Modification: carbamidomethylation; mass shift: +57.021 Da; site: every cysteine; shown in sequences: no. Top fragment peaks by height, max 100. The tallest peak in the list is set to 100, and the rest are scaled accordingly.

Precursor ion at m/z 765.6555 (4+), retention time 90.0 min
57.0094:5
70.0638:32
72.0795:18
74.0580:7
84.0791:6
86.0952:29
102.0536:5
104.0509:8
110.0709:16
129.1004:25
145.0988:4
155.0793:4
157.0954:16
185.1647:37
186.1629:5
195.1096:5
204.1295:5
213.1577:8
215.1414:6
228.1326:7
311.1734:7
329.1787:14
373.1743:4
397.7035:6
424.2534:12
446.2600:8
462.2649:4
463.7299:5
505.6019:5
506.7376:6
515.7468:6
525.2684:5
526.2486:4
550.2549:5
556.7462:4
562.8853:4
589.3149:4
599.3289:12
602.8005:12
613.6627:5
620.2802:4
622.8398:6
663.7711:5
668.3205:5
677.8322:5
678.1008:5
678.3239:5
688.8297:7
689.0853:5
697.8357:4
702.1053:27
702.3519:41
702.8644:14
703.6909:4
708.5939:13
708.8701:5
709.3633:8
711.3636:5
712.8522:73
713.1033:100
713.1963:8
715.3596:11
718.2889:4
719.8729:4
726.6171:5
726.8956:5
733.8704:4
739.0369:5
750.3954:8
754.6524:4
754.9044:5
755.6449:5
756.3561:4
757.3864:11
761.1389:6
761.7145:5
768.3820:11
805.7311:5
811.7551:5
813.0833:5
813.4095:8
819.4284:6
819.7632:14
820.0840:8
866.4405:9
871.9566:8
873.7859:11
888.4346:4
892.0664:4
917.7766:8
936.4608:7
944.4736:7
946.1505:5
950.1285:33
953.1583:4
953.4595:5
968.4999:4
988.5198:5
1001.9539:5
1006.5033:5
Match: GVATLYPETIHIVTLADTGVEKPADLEGK + a sodium ion in place of a proton (+21.982 Da) (site open)
Confidence in the match: weak
Measured neutral mass: 3058.593 Da
Fragment annotation: 204.1295 = y2; 446.2600 = y4; 715.3596 = y14²⁺; 871.9566 = y17²⁺; 968.4999 = y27³⁺; 157.0954 = b2; 228.1326 = b3; 329.1787 = b4; 602.8005 = b11²⁺; 708.8701 = b13²⁺; 711.3636 = y7-H2O; 813.4095 = y16-H2O²⁺; 988.5198 = y19-NH3²⁺; 311.1734 = b4-H2O; 424.2534 = b5-H2O; 750.3954 = b14-H2O²⁺; 129.1004 = a2; 761.1389 = precursor-H2O⁴⁺; 526.2486 = internal PADLE; 70.0638 = imm(P); 72.0795 = imm(V); 84.0791 = imm(K-NH3); 86.0952 = imm(L/I); 102.0536 = imm(E); 110.0709 = imm(H)

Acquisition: The analysed material came from Haloferax mediterranei ATCC 33500. The sample: strain: R-4 (ATCC 33500); material: membrane fraction (detergent micelles); genotype: wild type; treatment: anaerobic with 50 mM nitrate (denitrifying); time: 6 days anaerobic incubation; medium: 20% salt water with 0.5% yeast extract; extract: Triton X-100 solubilised membrane proteins; method: reversed-phase peptide LC, positive ESI QTOF, Auto MS/MS. Cleavage enzyme: trypsin. Method used for fragmentation: CID.